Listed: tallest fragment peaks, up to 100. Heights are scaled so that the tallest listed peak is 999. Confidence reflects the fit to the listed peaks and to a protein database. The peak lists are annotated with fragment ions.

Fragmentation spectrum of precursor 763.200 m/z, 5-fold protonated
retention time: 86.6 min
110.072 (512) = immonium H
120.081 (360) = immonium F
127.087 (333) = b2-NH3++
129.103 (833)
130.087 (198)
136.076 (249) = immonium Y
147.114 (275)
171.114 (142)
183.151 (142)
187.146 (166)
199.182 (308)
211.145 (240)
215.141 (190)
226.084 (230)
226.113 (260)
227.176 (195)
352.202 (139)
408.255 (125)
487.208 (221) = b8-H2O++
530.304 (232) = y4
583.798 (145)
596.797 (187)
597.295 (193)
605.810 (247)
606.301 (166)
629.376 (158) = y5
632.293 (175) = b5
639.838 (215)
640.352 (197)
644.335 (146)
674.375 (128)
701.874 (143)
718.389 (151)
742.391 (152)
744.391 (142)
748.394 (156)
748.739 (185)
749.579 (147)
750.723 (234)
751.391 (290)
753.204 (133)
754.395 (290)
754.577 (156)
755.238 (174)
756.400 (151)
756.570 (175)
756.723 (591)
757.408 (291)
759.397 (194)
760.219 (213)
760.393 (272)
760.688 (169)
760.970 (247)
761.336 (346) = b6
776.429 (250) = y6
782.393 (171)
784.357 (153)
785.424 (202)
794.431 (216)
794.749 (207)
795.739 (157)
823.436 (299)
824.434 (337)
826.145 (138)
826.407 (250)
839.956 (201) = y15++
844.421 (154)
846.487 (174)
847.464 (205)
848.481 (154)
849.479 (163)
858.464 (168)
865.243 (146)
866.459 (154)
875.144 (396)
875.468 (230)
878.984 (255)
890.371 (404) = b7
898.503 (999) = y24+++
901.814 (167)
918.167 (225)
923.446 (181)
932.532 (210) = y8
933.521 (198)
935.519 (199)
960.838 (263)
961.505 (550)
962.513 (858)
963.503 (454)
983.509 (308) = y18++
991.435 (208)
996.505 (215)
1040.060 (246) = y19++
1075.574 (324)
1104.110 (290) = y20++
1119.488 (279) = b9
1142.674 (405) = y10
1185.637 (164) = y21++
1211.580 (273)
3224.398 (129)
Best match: IRSDC(cam)EETQPLIYKITGEGVDQHPIGVFVINQR
Confidence: highly likely, 90%
Modified residues: carbamidomethylation on C5; Theoretical neutral mass: 3810.9363 Da; Explained intensity: 26%; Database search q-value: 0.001; Organism: Pogona vitticeps; Measured neutral mass: 3810.964 Da

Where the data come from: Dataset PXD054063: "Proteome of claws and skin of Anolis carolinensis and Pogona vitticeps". The study's record names Anolis carolinensis and Pogona vitticeps. Digest: trypsin. The spectra come from Orbitrap Exploris 480, and fragmentation was by HCD.